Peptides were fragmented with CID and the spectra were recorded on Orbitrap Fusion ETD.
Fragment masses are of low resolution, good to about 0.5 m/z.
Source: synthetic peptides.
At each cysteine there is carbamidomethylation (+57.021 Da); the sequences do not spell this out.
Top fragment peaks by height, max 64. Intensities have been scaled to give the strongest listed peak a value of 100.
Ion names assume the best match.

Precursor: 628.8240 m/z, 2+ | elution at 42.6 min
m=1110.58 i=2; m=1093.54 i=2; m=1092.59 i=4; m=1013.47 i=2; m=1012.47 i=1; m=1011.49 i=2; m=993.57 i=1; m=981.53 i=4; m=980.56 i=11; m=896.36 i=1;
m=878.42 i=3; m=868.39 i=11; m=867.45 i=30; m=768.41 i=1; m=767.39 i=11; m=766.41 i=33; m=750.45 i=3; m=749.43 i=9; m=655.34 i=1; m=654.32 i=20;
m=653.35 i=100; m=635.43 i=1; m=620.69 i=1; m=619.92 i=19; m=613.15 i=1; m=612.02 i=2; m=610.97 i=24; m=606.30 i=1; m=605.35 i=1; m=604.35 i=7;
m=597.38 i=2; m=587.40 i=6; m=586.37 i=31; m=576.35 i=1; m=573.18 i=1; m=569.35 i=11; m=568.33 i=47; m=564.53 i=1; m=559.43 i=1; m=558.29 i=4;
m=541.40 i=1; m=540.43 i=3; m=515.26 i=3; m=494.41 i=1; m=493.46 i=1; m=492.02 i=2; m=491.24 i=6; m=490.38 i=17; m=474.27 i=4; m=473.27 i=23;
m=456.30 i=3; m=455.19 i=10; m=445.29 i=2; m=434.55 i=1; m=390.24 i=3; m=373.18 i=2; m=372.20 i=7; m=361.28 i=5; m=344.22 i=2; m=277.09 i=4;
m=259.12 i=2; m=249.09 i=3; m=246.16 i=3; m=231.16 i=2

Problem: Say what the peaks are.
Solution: y2 +VK (246.16); y3 +D (361.28); y4 +E (490.38); y5 +Y (653.35); y6 +I (766.41); y7 +T (867.45); y8 +L (980.56); b2 +EF (277.09); b3 +L (390.24); b5 +TI (604.35); b8 +YED (1011.49); b3-H2O (372.20); b5-H2O (586.37); b7-H2O (878.42); b9-H2O (1092.59); a2 (249.09); b4-H2O or y4-NH3 (473.27); b6-H2O or y6-NH3 (749.43); precursor-H2O++ (619.92); b3-H2O isotope (373.18); b5-H2O isotope (587.40); b5 isotope (605.35); y5 isotope (654.32); y7 isotope (868.39); y8 isotope (981.53); b8 isotope (1012.47)

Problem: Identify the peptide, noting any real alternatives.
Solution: EFLTIYEDVK, 99%

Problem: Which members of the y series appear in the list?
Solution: y2, y3, y4, y5, y6, y7 and y8.

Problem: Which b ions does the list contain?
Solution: b2, b3, b5 and b8.